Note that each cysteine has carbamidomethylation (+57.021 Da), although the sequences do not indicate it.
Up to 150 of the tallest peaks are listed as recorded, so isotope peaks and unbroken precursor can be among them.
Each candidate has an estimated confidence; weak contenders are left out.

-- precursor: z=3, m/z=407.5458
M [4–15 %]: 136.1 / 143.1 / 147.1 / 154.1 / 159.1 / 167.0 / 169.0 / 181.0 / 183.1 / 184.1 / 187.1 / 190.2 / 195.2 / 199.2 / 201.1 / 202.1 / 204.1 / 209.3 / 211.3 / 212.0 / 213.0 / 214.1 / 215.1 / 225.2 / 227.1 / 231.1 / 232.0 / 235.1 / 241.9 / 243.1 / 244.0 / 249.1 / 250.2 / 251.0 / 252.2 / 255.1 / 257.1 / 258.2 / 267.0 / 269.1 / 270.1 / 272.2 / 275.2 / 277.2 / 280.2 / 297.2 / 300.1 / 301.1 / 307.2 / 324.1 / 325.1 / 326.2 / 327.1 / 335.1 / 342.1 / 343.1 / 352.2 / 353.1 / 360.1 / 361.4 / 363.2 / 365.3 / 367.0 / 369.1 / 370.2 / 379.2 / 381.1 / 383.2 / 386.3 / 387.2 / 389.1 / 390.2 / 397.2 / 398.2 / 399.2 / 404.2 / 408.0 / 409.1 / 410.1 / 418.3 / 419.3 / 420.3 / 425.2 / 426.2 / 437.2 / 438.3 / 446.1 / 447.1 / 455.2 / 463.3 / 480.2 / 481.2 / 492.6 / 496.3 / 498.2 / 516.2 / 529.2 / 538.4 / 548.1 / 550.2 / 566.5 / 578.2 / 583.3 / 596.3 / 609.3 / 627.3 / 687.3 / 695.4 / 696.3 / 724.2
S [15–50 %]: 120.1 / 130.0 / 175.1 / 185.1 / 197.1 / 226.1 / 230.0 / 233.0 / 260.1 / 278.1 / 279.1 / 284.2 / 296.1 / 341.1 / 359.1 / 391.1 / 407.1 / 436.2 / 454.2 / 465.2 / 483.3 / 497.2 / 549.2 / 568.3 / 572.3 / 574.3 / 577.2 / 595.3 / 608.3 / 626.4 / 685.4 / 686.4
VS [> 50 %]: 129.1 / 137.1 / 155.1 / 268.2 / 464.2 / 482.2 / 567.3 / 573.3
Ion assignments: 155.1 -> y1 | 268.2 -> y2 | 383.2 -> y3 | 497.2 -> y4 | 626.4 -> y5 | 296.1 -> b2 | 425.2 -> b3 | 482.2 -> b4 | 595.3 -> b5 | 724.2 -> b6 | 137.1 -> y1-H2O | 464.2 -> b4-H2O | 397.2 -> a3 | 465.2 -> b4-H2O 13C | 483.3 -> b4 13C | 498.2 -> y4 13C | 596.3 -> b5 13C | 627.3 -> y5 13C
Proposed peptides:
  ER[+10.0083]EGLENDLK[+8.0142] (99%)
Modifications: a heavy SILAC label on R2 and a heavy SILAC label on K10
Formula: C37[13C]12H83N9[15N]6O20
Calculated monoisotopic mass: 1219.6163 Da
Bonds covered: 8 of 9
Source protein: Programmed cell death 6-interacting protein (PDCD6IP, Q8WUM4)
Protein positions: 565-574
Taxon: Homo sapiens

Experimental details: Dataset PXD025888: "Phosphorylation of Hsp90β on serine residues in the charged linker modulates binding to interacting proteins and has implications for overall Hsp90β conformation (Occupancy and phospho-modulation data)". The sample derives from Homo sapiens. MS used: Orbitrap Fusion. Expect fragment mass errors of up to 0.5 m/z.